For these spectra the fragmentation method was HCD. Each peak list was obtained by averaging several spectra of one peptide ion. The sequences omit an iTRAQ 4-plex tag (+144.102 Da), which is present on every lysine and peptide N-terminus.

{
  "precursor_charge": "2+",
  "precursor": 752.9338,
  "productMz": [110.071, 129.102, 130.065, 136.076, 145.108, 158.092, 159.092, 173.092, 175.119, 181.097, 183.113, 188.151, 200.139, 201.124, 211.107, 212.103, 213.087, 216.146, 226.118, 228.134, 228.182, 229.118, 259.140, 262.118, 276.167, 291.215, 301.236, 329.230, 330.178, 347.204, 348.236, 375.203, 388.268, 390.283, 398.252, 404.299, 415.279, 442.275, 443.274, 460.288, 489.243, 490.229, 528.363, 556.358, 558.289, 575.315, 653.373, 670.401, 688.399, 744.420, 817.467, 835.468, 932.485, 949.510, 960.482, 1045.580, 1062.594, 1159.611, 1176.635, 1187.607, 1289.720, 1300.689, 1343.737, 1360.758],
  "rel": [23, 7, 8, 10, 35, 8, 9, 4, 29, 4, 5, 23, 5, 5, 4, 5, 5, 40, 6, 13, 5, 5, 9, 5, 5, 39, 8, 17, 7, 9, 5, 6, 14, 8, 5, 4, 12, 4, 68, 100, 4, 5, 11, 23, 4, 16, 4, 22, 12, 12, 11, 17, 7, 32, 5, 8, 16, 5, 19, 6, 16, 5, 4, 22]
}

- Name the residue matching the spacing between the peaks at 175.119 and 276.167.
  gap=101.048; residue=threonine (T); residue mass=101.048

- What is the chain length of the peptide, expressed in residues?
  Its length is 12 residues.

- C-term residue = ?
  It is arginine (R).

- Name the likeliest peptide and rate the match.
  {"ALNLNFIDLATR": "near certain"}

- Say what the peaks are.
  145.108	whole tag
158.092	y1-NH3
173.092	internal AT
175.119	y1
188.151	a1
200.139	internal LN-CO
201.124	internal ID-CO
216.146	b1
228.134	internal LN
229.118	internal ID
259.140	y2-NH3
262.118	internal NF
276.167	y2
301.236	a2
329.230	b2
330.178	y3-NH3
347.204	y3
375.203	internal LNF
415.279	a3
442.275	y4-H2O
443.274	b3
460.288	y4
489.243	internal NLNF
490.229	internal NFID
528.363	a4
556.358	b4
558.289	y5-NH3
575.315	y5
653.373	b5-NH3
670.401	b5
688.399	y6
744.420	precursor-NH3^2
817.467	b6
835.468	y7
932.485	y8-NH3
949.510	y8
1045.580	b8
1062.594	y9
1159.611	y10-NH3
1176.635	y10
1289.720	y11

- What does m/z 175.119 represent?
  m/z 175.119: y1, the last residue (R), charge 1+.

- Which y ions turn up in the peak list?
  y1, y2, y3, y4, y5, y6, y7, y8, y9, y10 and y11.

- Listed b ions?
  b1, b2, b3, b4, b5, b6 and b8.